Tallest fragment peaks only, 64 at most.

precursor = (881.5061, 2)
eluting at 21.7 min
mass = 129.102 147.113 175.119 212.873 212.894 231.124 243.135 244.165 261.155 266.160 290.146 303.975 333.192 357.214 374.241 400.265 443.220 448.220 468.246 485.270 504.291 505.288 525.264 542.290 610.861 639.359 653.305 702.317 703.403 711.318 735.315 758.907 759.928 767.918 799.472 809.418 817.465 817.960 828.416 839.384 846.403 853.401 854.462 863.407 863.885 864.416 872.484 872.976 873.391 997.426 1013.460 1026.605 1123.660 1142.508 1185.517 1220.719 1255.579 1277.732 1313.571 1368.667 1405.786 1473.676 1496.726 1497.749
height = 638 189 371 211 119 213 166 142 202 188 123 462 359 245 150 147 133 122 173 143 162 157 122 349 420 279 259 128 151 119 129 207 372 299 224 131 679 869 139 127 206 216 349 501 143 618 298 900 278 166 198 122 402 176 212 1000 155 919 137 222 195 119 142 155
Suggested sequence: KVEQGPPGGIGTAAVRPK
Posterior probability: 99%
Calculated mass: 1760.9897 Da; Share of listed intensity explained: 55%; Backbone bonds with an ion: 11 of 17; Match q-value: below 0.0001; From protein: Muscular LMNA-interacting protein (MLIP, Q5VWP3); Position in protein: 156-173; Precursor neutral mass: 1760.998 Da; Residues whose order the peaks leave open: G8-I10, G11-V15
Peaks accounted for: y1-H2O (129.102) | y1 (147.113) | y2 (244.165) | b3 (357.214) | y3 (400.265) | b4-NH3 (468.246) | b4 (485.270) | y11-NH3^2+ (505.288) | b5-NH3 (525.264) | b5 (542.290) | y13^2+ (610.861) | y14^2+ (639.359) | y15^2+ (703.403) | y16-H2O^2+ (758.907) | b16^2+ (759.928) | y16^2+ (767.918) | y8 (799.472) | y17^2+ (817.465) | y17^2+ isotope (817.960) | p-H2O^2+ (872.484) | p-NH3^2+ (872.976) | y11 (1026.605) | y12 (1123.660) | y13 (1220.719) | y14 (1277.732) | y15 (1405.786)

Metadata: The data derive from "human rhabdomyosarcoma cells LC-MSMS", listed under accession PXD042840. Species: Homo sapiens. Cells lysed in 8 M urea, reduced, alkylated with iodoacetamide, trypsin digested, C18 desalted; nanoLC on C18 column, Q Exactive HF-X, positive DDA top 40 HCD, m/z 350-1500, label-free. The sample: strain: RD cell line; EV-A71 strain H; material: cells; medium: DMEM with 2% FBS; treatment: EV-A71 infection + vehicle (PBS); dose: MOI 0.01; time: 24 h. Digestion: trypsin. Fragmentation type: HCD.